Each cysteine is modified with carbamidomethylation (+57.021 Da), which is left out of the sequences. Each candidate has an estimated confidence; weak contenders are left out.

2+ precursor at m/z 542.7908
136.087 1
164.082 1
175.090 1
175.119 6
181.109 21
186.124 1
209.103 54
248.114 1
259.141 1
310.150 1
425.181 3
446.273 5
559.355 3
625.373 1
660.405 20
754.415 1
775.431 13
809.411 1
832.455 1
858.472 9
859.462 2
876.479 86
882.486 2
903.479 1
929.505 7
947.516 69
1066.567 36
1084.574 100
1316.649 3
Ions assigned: y1 +R 175.119 | y4 +GLT 446.273 | y5 +L 559.355 | y6 +T 660.405 | y7 +D 775.431 | y8 +T 876.479 | y9 +A 947.516 | b2 +HA 209.103 | b3 +T 310.150 | b4 +D 425.181 | b8 809.411 | y2-NH3 259.141 | y8-H2O 858.472 | y9-H2O 929.505 | a2 181.109 | parent 1084.574
Putative peptide: HATDTLGLTR
Confidence in the match: confident, 99%
Modifications: none
Formula: C45H77N15O16
Monoisotopic mass: 1083.5673 Da
Error: -0.2 ppm
Backbone bonds with an ion: 8 of 9

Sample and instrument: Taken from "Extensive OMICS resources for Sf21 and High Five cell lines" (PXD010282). The study covers Spodoptera frugiperda and Trichoplusia ni. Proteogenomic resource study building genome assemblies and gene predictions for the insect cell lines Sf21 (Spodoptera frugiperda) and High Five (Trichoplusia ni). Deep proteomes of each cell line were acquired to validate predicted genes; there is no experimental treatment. Experimental condition: strain: High Five; material: cells; extract: tryptic peptides, high pH reversed-phase prefractionated; method: MaxQuant Andromeda peak list, HCD FTMS. The protease here was trypsin. Note that fragments of known charge are reported as if singly charged.